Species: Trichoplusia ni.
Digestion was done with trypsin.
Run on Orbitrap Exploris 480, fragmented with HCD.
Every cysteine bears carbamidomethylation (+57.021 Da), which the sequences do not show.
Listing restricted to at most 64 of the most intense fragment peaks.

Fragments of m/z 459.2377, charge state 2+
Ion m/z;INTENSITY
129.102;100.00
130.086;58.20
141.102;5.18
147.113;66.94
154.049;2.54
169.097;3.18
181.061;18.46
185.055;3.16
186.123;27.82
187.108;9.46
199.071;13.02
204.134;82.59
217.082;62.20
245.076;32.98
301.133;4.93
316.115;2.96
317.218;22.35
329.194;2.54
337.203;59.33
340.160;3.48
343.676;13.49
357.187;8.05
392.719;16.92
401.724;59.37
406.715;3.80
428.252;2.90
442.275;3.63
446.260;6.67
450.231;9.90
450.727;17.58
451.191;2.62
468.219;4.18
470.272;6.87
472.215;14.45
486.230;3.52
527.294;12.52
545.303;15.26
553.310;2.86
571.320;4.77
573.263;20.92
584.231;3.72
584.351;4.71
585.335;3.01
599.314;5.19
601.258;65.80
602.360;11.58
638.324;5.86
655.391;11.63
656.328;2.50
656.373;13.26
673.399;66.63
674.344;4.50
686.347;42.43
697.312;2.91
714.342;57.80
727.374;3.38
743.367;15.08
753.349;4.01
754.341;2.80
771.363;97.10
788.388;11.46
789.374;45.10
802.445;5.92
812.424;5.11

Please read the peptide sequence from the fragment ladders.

For the precursor at m/z 459.2377 in charge state 2+, the neutral mass is 916.461 Da.

y ladder from the C-terminus, baseline water + proton = 19.018:
y1 147.113: +128.095 = K
y2 204.134: +57.021 = G
y3 317.218: +113.084 = L/I
y4 446.260: +129.042 = E
y5 602.360: +156.100 = R
y6 673.399: +71.039 = A
y7 802.445: +129.046 = E
Gap from the last y ion to MH+: 115.02 = D

The b series goes from the N-terminus, and its starting value is a proton (1.007):
b2 245.076: +244.069 = maybe D + E, or M(+15.99) + P; order not shown
b3 316.115: +71.039 = A
b4 472.215: +156.100 = R
b5 601.258: +129.043 = E
b6 714.342: +113.084 = L/I
b7 771.363: +57.021 = G
Subtract the last b ion from the whole peptide (MH+, less water): 128.09 = K

matched_peptide = DEARELGK; calculated_mass = 916.461 Da. Telling L from I takes more than these masses.

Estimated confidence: near certain, 99%
Peak assignments:
129.10,y(1)-H2O
771.36,b(7)
204.13,y(2)
147.11,y(1)
673.40,y(6)
601.26,b(5)
217.08,a(2)
401.72,y(7)^2+
337.20,y(6)^2+
130.09,y(1)-NH3
714.34,b(6)
686.35,a(6)
245.08,b(2)
186.12,y(2)-H2O
317.22,y(3)
573.26,a(5)
450.73,prec-NH3^2+
392.72,y(7)-H2O^2+
743.37,a(7)
472.22,b(4)
656.37,y(6)-NH3
655.39,y(6)-H2O
602.36,y(5)
450.23,prec-H2O^2+
187.11,y(2)-NH3
357.19,internal EAR
470.27,internal AREL
446.26,y(4)
802.45,y(7)
301.13,b(5)^2+
584.35,y(5)-H2O
753.35,b(7)-H2O
584.23,b(5)-NH3
486.23,internal EARE
585.34,y(5)-NH3
316.12,b(3)
697.31,b(6)-NH3
428.25,y(4)-H2O
754.34,b(7)-NH3